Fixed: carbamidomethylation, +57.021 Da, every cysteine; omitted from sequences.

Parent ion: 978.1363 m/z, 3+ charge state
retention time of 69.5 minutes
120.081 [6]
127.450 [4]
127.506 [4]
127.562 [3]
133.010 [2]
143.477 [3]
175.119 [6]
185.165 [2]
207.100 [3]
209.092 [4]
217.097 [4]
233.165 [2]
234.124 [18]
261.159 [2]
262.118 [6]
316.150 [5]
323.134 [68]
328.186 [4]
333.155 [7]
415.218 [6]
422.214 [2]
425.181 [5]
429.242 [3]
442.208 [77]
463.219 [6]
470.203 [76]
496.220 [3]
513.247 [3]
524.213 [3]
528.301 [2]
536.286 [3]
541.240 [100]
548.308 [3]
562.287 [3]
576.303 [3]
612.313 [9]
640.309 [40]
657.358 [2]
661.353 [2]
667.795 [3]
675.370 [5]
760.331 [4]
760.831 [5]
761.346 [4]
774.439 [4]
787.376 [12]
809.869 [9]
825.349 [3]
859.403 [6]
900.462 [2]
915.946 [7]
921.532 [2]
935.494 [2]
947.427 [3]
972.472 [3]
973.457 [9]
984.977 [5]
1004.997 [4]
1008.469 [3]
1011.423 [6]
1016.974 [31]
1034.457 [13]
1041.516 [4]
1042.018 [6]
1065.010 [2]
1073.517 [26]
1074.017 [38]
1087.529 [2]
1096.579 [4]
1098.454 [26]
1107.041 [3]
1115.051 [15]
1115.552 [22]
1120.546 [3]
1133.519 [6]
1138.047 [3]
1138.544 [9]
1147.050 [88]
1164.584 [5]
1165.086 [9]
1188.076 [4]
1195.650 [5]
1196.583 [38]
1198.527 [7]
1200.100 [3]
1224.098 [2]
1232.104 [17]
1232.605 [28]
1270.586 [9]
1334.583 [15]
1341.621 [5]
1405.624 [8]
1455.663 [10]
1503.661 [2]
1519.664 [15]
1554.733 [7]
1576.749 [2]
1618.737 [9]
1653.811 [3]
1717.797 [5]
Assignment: (pyro)-QPNFAVFLSDIVVNAHVSGECETM(ox)LR (prob. 99%)
Modified residues: cyclisation to pyroglutamate on the N-terminus and oxidation on M24 | Formula: C128H198N34O41S2 | Calculated mass: 2931.3895 Da | Protein match: Condensin complex subunit capg-1 (capg-1, G5EFJ4) | Species: Caenorhabditis elegans | Measured neutral mass: 2931.387 Da | Order taken from the database: Q1-P2, H16-V17, G19-E22, T23-L25
What each peak is:
m/z 175.119: y(1)
m/z 536.286: y(4)
m/z 1011.423: y(8)
m/z 1098.454: y(9)
m/z 1334.583: y(11)
m/z 667.795: y(11)²⁺
m/z 1405.624: y(12)
m/z 1519.664: y(13)
m/z 760.331: y(13)²⁺
m/z 1618.737: y(14)
m/z 809.869: y(14)²⁺
m/z 1717.797: y(15)
m/z 859.403: y(15)²⁺
m/z 915.946: y(16)²⁺
m/z 973.457: y(17)²⁺
m/z 1016.974: y(18)²⁺
m/z 1073.517: y(19)²⁺
m/z 1147.050: y(20)²⁺
m/z 1196.583: y(21)²⁺
m/z 1232.104: y(22)²⁺
m/z 209.092: b(2)
m/z 323.134: b(3)
m/z 470.203: b(4)
m/z 541.240: b(5)
m/z 640.309: b(6)
m/z 787.376: b(7)
m/z 900.462: b(8)
m/z 947.427: y(8)-CH4SO
m/z 1034.457: y(9)-CH4SO
m/z 1133.519: y(10)-CH4SO
m/z 1270.586: y(11)-CH4SO
m/z 1341.621: y(12)-CH4SO
m/z 1455.663: y(13)-CH4SO
m/z 1554.733: y(14)-CH4SO
m/z 1653.811: y(15)-CH4SO
m/z 984.977: y(18)-CH4SO²⁺
m/z 1008.469: y(18)-NH3²⁺
m/z 1041.516: y(19)-CH4SO²⁺
m/z 1065.010: y(19)-NH3²⁺
m/z 1115.051: y(20)-CH4SO²⁺
m/z 1138.047: y(20)-H2O²⁺
m/z 1138.544: y(20)-NH3²⁺
m/z 1164.584: y(21)-CH4SO²⁺
m/z 1188.076: y(21)-NH3²⁺
m/z 1200.100: y(22)-CH4SO²⁺
m/z 524.213: b(5)-NH3
m/z 442.208: a(4)
m/z 513.247: a(5)
m/z 612.313: a(6)
m/z 233.165: int. FL-CO
m/z 234.124: int. NF-CO
m/z 261.159: int. FL
m/z 262.118: int. NF
m/z 316.150: int. LSD
m/z 328.186: int. DIV
m/z 333.155: int. NFA
m/z 415.218: int. SDIV
m/z 422.214: int. VNAH
m/z 463.219: int. FLSD
m/z 120.081: Imm-F
m/z 760.831: y(13)²⁺ M+1
m/z 1042.018: y(19)-CH4SO²⁺ M+1
m/z 1074.017: y(19)²⁺ M+1
m/z 1115.552: y(20)-CH4SO²⁺ M+1
m/z 1165.086: y(21)-CH4SO²⁺ M+1
m/z 1232.605: y(22)²⁺ M+1

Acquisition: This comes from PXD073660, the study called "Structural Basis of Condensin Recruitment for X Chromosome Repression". Biological source: Caenorhabditis elegans. Recorded for this sample: treatment: BS3 cross-linking; dose: 0.5 mM BS3; extract: in-gel trypsin digest of cross-linked bands. Protease: trypsin. MS instrument: Orbitrap Ascend.